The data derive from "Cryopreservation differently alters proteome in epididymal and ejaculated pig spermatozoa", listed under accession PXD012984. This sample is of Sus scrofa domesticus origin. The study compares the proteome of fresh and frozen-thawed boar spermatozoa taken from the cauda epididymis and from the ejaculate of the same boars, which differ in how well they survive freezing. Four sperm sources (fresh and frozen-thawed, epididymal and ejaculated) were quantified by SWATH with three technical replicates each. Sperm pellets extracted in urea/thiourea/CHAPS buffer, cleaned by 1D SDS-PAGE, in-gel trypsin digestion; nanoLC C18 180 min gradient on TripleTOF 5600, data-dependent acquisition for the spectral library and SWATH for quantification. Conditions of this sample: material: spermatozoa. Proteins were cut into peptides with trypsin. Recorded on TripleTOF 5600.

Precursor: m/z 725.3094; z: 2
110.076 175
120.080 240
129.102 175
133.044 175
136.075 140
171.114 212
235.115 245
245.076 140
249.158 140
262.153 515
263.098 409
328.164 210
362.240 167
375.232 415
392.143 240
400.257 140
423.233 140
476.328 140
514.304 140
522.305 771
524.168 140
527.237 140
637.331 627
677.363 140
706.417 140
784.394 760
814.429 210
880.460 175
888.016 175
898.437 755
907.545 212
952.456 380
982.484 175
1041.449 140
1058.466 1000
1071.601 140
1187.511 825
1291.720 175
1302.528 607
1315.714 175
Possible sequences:
#1 FDEC[Carbamidomethyl]NFDFISR: 0.99
Modified residues: carbamidomethylation on C4
Elemental formula: C64H88N16O21S
Bonds covered: 9 of 10
Observed mass: 1448.604 Da
Peak assignments:
110.076 175 <?>
120.080 240 <F immonium>
129.102 175 <?>
133.044 175 <C(cam) immonium>
136.075 140 <?>
171.114 212 <?>
235.115 245 <?>
245.076 140 <internal DE>
249.158 140 <?>
262.153 515 <y(2)>
263.098 409 <b(2)>
328.164 210 <?>
362.240 167 <?>
375.232 415 <y(3)>
392.143 240 <b(3)>
400.257 140 <?>
423.233 140 <?>
476.328 140 <?>
514.304 140 <?>
522.305 771 <y(4)>
524.168 140 <?>
527.237 140 <?>
637.331 627 <y(5)>
677.363 140 <?>
706.417 140 <?>
784.394 760 <y(6)>
814.429 210 <?>
880.460 175 <?>
888.016 175 <?>
898.437 755 <y(7)>
907.545 212 <?>
952.456 380 <?>
982.484 175 <?>
1041.449 140 <y(8)-NH3>
1058.466 1000 <y(8)>
1071.601 140 <?>
1187.511 825 <y(9)>
1291.720 175 <?>
1302.528 607 <y(10)>
1315.714 175 <?>